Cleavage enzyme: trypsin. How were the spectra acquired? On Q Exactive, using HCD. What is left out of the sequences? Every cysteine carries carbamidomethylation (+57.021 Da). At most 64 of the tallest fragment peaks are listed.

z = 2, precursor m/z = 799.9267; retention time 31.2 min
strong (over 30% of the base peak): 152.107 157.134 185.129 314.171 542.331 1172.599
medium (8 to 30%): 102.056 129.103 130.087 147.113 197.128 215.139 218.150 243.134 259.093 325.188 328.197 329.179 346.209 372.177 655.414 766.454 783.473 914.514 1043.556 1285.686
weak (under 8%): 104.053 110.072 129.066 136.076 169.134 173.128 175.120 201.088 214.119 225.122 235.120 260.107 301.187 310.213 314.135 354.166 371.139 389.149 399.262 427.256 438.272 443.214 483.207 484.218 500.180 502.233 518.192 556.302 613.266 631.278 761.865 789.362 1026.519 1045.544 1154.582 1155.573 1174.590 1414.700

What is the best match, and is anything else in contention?
ALEIEEMQLK(cr)QAK
Posterior probability: 0.99
Runners-up: none

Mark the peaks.
b2: 185.129
a2: 157.134
b3: 314.171
y4: 542.331
y9: 1172.599
y8: 1043.556
int. LE-CO: 215.139
int. LE: 243.134
y7: 914.514
y5: 655.414
y3: 346.209
imm. E: 102.056
y6: 783.473
y3-H2O: 328.197
y10: 1285.686
y1: 147.113
y2: 218.150
y3-NH3: 329.179
int. EE: 259.093
y6-NH3: 766.454
y1-H2O: 129.103
y1-NH3: 130.087
int. K(cr)Q: 325.188
int. EIE: 372.177
int. LE-H2O: 225.122
int. LK(cr): 310.213
int. QLK(cr): 438.272
b4: 427.256
int. MQ: 260.107
y9-NH3: 1155.573
y9-H2O: 1154.582
imm. M: 104.053
int. EMQ: 389.149
int. EIE-H2O: 354.166
int. EEMQ: 518.192
int. EMQL: 502.233
a4: 399.262
b5: 556.302
int. EMQ-H2O: 371.139

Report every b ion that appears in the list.
b2, b3, b4 and b5.

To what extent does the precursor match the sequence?
Taking 799.9265 as the calculated m/z, the error equals +0.2 ppm.

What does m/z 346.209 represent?
m/z 346.209 is assigned as y3, that is, the last 3 residues (QAK), charge 1+.

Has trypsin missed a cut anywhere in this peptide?
None were missed.